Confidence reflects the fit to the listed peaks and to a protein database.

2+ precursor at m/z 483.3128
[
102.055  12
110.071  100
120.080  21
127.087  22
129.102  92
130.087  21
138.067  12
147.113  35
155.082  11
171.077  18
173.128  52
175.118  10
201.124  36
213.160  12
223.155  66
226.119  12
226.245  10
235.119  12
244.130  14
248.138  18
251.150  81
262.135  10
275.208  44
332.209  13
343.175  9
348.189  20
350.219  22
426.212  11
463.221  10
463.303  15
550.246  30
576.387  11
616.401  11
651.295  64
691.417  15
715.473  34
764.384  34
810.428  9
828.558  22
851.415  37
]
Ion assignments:
mz,ion
110.071,H immonium
129.102,y1-H2O
130.087,y1-NH3
147.113,y1
213.160,internal-LV
223.155,a2
244.130,internal-DK
251.150,b2
275.208,y2
332.209,b3-H2O
350.219,b3
463.303,b4
576.387,b5
616.401,y5
691.417,b6
715.473,y6
828.558,y7
Putative peptide: HLVLLDKK, probability 99%
Modified residues: none | Chemical formula: C45H80N12O11 | Calculated monoisotopic mass: 964.6070 Da | Share of listed intensity explained: 56% | Measured neutral mass: 964.611 Da

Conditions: The proteins had been digested by trypsin. The spectra were recorded on Orbitrap Exploris 480.